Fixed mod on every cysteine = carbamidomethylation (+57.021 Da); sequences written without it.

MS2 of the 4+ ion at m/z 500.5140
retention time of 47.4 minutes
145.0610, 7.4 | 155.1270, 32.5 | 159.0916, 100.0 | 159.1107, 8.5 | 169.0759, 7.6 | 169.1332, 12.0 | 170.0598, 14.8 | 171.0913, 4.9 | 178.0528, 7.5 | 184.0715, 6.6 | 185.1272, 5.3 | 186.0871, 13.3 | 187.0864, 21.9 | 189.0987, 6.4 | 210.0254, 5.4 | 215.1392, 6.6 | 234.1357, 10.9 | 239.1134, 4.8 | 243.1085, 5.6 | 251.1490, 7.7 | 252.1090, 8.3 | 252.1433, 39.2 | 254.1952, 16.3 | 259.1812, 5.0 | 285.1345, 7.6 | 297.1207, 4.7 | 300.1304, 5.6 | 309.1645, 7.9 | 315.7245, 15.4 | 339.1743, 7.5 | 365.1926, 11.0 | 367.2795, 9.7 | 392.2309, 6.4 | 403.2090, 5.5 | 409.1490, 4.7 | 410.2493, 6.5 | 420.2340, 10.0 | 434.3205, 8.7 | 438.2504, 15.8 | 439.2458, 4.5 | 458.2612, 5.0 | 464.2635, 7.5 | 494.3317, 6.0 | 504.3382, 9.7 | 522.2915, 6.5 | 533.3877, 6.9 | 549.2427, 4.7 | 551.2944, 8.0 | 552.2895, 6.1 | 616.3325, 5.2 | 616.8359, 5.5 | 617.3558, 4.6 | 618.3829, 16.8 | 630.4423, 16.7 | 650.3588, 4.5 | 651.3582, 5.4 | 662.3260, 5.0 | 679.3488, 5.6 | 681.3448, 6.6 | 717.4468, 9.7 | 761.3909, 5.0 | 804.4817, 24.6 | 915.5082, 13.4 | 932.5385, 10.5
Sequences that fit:
1. K(+8.01)DSVWGSGGGQQSVNHLVK(+8.01): high, 99%
Theoretical neutral mass: 1998.0254 Da; Intensity explained: 59%; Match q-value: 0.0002; From protein: Programmed cell death protein 4 (PDCD4, Q53EL6); Species: Homo sapiens; Measured neutral mass: 1998.027 Da; Residues whose order the peaks leave open: K1-D2, V4-G6, G8-Q11
Peak annotations:
145.0610: internal GS
155.1270: y1
159.0916: Imm-W
186.0871: internal GQ
234.1357: b2-H2O
243.1085: internal GGQ
251.1490: internal HL
252.1090: internal NH
252.1433: b2
254.1952: y2
300.1304: internal GGGQ
339.1743: b3
365.1926: internal NHL
367.2795: y3
420.2340: b4-H2O
458.2612: y8-NH3++
464.2635: internal VNHL
504.3382: y4
522.2915: y9-NH3++
616.3325: y12++
616.8359: y12++ M+1
618.3829: y5
681.3448: b6
717.4468: y6
804.4817: y7
915.5082: y8-NH3
932.5385: y8

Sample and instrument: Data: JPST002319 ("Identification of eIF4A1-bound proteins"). Sample from Homo sapiens. The sample: strain: HEK293; material: cells; extract: streptavidin pulldown; silac mix: light naive cells vs heavy SBP-tagged eIF4A1-expressing cells. Digested with trypsin. Instrument | Q Exactive.